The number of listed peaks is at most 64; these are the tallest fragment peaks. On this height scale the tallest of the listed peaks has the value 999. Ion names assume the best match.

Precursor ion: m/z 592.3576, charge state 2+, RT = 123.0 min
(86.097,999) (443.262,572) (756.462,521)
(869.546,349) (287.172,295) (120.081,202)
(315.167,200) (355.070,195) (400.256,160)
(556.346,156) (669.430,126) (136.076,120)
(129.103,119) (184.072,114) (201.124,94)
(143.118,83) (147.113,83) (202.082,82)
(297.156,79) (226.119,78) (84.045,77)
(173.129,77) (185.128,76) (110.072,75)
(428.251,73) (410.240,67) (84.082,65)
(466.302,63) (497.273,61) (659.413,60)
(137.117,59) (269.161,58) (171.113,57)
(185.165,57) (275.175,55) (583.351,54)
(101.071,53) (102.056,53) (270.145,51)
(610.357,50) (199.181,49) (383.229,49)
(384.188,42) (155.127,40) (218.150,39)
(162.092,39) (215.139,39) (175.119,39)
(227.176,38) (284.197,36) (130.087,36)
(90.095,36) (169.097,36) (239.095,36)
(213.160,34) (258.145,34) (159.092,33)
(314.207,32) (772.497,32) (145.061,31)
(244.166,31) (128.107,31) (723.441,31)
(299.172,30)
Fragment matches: {"86.097": "imm(L/I)", "443.262": "y4", "756.462": "y7", "869.546": "y8", "287.172": "a4", "315.167": "b4", "400.256": "a5", "556.346": "y5", "669.430": "y6", "129.103": "y1-H2O", "184.072": "b3-H2O", "201.124": "y2-NH3", "143.118": "internal-GL-CO", "147.113": "y1", "202.082": "b3", "297.156": "b4-H2O", "226.119": "internal-PQ", "84.045": "imm(Q-NH3)", "428.251": "b5", "410.240": "b5-H2O", "84.082": "imm(K-NH3)", "497.273": "b6-H2O", "171.113": "internal-GL", "583.351": "prec-H2O²⁺", "101.071": "imm(Q)", "610.357": "b7-H2O", "199.181": "internal-LL-CO", "218.150": "y2", "227.176": "internal-LL", "284.197": "internal-GLL", "130.087": "y1-NH3", "258.145": "internal-SGL", "314.207": "internal-LLS", "145.061": "b2", "723.441": "b8-H2O"}
ID: GSGLLSLLPQAK
Probability: 99%
Modified residues: none
Formula: C53H94N14O16
Theoretical neutral mass: 1182.6972 Da
Bonds covered: 9 of 11
Observed mass: 1182.701 Da
Residues whose order the peaks leave open: G1-S2, P9-Q10

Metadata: The sample originates from Drosophila melanogaster. Sample details: strain: S2R+; material: cells; silac mix: Hakai knockdown (heavy) vs lacZ control knockdown (light), forward. Cleaved with trypsin. Recorded with HCD fragmentation (instrument: Q Exactive Plus).